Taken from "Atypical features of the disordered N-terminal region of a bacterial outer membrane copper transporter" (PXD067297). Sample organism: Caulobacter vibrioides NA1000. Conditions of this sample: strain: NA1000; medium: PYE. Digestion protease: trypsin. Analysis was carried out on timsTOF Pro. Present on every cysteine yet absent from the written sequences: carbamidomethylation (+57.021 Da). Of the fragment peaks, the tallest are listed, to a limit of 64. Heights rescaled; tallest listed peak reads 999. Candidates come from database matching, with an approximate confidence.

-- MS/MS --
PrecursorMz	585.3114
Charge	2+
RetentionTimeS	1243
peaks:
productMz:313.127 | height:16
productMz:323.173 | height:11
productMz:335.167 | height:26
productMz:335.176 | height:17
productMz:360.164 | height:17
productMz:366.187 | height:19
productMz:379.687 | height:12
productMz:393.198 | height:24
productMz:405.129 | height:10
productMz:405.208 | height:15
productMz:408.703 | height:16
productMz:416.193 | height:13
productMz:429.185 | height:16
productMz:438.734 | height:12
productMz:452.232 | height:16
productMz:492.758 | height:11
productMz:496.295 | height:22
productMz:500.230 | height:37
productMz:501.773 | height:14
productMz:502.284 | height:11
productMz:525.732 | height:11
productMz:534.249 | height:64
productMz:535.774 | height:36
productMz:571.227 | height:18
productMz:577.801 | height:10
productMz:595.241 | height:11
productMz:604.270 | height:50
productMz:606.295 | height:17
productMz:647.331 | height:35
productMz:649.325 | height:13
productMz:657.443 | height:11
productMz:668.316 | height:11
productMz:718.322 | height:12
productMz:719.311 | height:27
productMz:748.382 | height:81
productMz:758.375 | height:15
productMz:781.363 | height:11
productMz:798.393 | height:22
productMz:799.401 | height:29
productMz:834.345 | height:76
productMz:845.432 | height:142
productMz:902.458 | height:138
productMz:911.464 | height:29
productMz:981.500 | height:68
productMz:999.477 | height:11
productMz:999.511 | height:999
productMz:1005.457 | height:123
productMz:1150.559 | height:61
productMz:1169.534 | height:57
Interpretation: VAPGPTLETER
Conf.: 99%
Close rivals: nothing close
Modifications: none
Formula: C50H84N14O18
Calculated mass: 1168.6088 Da
Error: -0.5 ppm
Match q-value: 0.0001
Protein match: Ribosomal-protein-alanine acetyltransferase (CCNA_00329, A0A0H3C6J1)
Protein's organism: Caulobacter vibrioides
Precursor neutral mass: 1168.608 Da
Peaks accounted for:
- 405.208: y3
- 534.249: y4
- 535.774: y10++
- 647.331: y5
- 748.382: y6
- 845.432: y7
- 902.458: y8
- 981.500: y9-H2O
- 999.511: y9